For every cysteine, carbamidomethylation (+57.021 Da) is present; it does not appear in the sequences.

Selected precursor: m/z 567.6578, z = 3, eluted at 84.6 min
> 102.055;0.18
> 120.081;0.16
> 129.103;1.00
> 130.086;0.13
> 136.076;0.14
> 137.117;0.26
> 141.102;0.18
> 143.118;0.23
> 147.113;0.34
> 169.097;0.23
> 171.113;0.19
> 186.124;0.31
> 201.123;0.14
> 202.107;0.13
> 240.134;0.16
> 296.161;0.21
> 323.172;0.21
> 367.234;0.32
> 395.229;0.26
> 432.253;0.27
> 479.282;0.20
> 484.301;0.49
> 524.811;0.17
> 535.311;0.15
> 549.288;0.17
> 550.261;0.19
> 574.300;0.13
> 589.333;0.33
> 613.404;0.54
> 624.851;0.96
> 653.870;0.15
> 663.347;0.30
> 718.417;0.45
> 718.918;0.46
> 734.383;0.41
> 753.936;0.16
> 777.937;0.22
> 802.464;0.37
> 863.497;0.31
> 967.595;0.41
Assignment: PPAPAASAAPEKPLAGKK
Conf.: 90%
Modified residues: none
Formula: C77H129N21O22
Calculated monoisotopic mass: 1699.9621 Da
From protein: Histone H1.1 (H1-1, Q02539)
Residues: 6-23
Species: Homo sapiens
Measured neutral mass: 1699.952 Da
Peak assignments: y1-H2O 129.10, y6 613.40, y9²⁺ 484.30, y15²⁺ isotope 718.92, y15²⁺ 718.42, y9 967.60, b9 734.38, y17²⁺ 802.46, y1 147.11, b8 663.35, b17²⁺ 777.94, y15³⁺ 479.28, Imm-E 102.06, y16²⁺ 753.94, int APA 240.13, y17³⁺ 535.31, b7-H2O 574.30, y1-NH3 130.09

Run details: The sample originates from Homo sapiens. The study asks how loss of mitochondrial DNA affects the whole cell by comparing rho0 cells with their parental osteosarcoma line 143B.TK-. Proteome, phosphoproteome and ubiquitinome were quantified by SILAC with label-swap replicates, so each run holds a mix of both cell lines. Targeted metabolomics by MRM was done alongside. Recorded for this sample: material: cells; strain: 143B.TK- and its rho0 derivative (mixed); method: SILAC labelling, Q Exactive; silac mix: rho0 cells versus parental 143B.TK- cells. The data were collected using HCD fragmentation.